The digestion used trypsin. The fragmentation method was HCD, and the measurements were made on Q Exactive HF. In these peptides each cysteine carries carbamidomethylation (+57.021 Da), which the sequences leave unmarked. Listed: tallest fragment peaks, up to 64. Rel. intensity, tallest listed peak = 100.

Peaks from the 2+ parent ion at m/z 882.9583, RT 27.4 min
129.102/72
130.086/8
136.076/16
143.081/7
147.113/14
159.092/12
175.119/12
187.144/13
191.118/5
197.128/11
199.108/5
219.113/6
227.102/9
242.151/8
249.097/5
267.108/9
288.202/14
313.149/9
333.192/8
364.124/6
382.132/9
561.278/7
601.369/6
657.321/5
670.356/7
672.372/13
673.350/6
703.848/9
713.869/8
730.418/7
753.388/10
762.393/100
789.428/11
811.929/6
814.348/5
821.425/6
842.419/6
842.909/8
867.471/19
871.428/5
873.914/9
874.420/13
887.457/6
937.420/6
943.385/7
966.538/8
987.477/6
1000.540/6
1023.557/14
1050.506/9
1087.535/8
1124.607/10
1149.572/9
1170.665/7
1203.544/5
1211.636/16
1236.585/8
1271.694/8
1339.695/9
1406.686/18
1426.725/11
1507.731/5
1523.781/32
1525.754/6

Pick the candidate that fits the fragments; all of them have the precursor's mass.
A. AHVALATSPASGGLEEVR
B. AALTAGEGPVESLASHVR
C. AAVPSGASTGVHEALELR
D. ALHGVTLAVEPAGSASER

C.

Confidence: strong
Annotated peaks: y(15)^2 762.393; y(15) 1523.781; y(7) 867.471; y(11) 1211.636; y(2) 288.202; y(9) 1023.557; y(1) 175.119; int. VP 197.128; y(14) 1426.725; y(15)-H2O^2 753.388; y(10) 1124.607; int. HE 267.108; y(13) 1339.695; int. PSGA 313.149; y(14)^2 713.869; y(8) 966.538; b(3) 242.151; y(13)^2 670.356; b(2) 143.081; y(16)^2 811.929; y(5) 601.369; int. HE-H2O 249.097